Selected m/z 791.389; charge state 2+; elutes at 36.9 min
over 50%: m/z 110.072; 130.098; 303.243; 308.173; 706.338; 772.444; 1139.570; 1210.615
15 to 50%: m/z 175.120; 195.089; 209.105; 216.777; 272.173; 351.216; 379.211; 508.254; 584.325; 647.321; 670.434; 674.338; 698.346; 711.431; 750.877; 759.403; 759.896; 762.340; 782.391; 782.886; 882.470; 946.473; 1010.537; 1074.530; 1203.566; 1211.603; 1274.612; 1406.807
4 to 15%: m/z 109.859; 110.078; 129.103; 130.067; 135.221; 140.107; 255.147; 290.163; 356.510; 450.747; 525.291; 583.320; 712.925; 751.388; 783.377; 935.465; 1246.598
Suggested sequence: LGHAEQK[Propionyl]DEM[Oxidation]VPR [0.90]
Modifications: propionylation on K7 and oxidation on M10 | Elemental formula: C66H108N20O23S | Matched intensity: 57% | Cleavages seen: 8 of 12 | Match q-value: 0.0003 | From protein: Protein RCC2 (RCC2, Q9P258) | Residues: 362-374 | Precursor neutral mass: 1580.763 Da
Annotation: 308.173: b3, 110.072: H immonium, 1210.615: y10-CH4SO, 706.338: y11++, 1139.570: y9-CH4SO, 272.173: y2, 674.338: y11-CH4SO++, 1203.566: y9, 1274.612: y10, 379.211: b4, 698.346: y6-CH4SO, 1010.537: y8-CH4SO, 508.254: b5, 946.473: y7, 1074.530: y8, 782.886: parent-NH3++, 175.120: y1, 882.470: y7-CH4SO, 351.216: a4, 647.321: y5, 782.391: parent-H2O++, 583.320: y5-CH4SO, 935.465: b8, 290.163: b3-H2O, 255.147: y2-NH3

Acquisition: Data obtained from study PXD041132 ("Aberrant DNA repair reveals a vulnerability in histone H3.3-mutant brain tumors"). The sample originates from Homo sapiens. Sample conditions: strain: U2OS; material: cells (histone gel bands from total extract). The proteins had been digested by trypsin. Mass spectrometer: Q Exactive HF. Fragmentation method: HCD.